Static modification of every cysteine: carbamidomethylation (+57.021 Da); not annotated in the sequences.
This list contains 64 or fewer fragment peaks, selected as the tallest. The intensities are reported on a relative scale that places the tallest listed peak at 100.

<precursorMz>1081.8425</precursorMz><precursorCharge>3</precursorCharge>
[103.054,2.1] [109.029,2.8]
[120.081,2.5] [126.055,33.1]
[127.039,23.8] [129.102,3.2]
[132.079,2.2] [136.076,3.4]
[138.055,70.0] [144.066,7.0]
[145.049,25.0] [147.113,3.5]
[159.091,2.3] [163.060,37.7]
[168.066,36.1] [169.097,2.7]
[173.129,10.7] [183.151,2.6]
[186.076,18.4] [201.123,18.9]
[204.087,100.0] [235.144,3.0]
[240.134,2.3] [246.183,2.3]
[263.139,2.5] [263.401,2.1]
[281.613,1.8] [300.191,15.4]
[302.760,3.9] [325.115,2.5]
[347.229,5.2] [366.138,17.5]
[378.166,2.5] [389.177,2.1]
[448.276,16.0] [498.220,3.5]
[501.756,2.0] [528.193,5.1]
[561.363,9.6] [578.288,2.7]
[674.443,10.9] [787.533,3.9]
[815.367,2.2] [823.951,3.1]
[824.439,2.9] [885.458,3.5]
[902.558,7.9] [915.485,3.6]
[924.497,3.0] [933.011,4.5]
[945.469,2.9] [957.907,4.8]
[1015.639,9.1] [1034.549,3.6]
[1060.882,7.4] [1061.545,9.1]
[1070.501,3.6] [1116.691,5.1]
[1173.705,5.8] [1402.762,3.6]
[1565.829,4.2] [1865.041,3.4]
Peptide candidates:
1) SLVYDN[Glycan:HexNAc2Hex6]GTLDILITTVK	90%
PTMs: an N-glycan of composition HexNAc2Hex6 on N6
Matched intensity: 69%
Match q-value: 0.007
Fragment annotation: 147.113 is y1, 246.183 is y2, 347.229 is y3, 448.276 is y4, 561.363 is y5, 674.443 is y6, 787.533 is y7, 902.558 is y8, 1015.639 is y9, 1116.691 is y10, 1173.705 is y11, 1402.762 is y13, 1565.829 is y14, 201.123 is b2, 300.191 is b3, 578.288 is b5, 129.102 is y1-H2O, 823.951 is y15-H2O^2, 824.439 is y15-NH3^2, 945.469 is b9-H2O, 173.129 is a2, 138.055 is HexNAc fragment oxonium, 144.066 is HexNAc fragment oxonium, 168.066 is HexNAc-2H2O oxonium, 186.076 is HexNAc-H2O oxonium, 204.087 is HexNAc oxonium, 366.138 is HexHexNAc oxonium, 528.193 is Hex2HexNAc oxonium, 933.011 is Y0^2, 1034.549 is Y1^2, 1865.041 is Y0, 235.144 is internal-VY-CO, 263.139 is internal-VY, 378.166 is internal-VYD, 136.076 is imm Y

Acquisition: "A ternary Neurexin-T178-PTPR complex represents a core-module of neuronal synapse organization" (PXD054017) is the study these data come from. The study's record names Mus musculus and Rattus norvegicus. The proteins were cleaved with trypsin.